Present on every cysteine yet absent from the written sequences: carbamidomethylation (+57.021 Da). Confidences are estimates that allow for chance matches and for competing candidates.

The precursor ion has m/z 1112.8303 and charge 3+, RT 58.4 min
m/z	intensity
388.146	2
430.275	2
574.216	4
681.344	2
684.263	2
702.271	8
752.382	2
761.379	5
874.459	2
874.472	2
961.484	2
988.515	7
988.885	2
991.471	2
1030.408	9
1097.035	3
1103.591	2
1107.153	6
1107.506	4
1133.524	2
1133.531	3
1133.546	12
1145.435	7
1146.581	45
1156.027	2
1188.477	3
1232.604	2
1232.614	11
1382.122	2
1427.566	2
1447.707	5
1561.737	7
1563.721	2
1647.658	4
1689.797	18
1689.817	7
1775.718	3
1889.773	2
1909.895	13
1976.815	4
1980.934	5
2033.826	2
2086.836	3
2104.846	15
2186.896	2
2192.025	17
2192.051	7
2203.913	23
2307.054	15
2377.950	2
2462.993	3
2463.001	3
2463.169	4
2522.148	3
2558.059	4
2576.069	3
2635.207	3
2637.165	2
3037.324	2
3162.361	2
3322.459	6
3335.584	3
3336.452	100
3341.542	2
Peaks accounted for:
388.146 b5
430.275 y4
574.216 b7
684.263 b9-H2O
702.271 b9
761.379 y7
874.459 y8
961.484 y9
1030.408 b13
1107.153 precursor-NH3(3+)
1133.546 y11
1145.435 b14
1232.614 y12
1382.122 y30(2+)
1427.566 b17
1447.707 y15
1561.737 y16
1647.658 b19
1689.797 y18
1775.718 b21
1889.773 b22
1909.895 y20
1976.815 b23
1980.934 y21
2033.826 b24
2086.836 b25-H2O
2104.846 b25
2186.896 b26-NH3
2192.025 y23
2203.913 b26
2307.054 y24
2462.993 b29
2463.169 y26
2558.059 b30-H2O
2576.069 b30
2635.207 y28
3162.361 b36
3336.452 precursor
Shortlist:
* GGDASGEGAN(deam)GGVDPNAGYGANSGAVDGSLSDEAALR (0.95)
Modifications: deamidation on N10 | Elemental formula: C133H206N42O59 | Error: +8.4 ppm | Share of listed intensity explained: 73% | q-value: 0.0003 | Neutral mass: 3335.469 Da

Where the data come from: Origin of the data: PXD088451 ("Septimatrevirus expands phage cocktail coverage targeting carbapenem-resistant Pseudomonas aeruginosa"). Enzymatic digestion was performed using trypsin. Source instrument: timsTOF HT.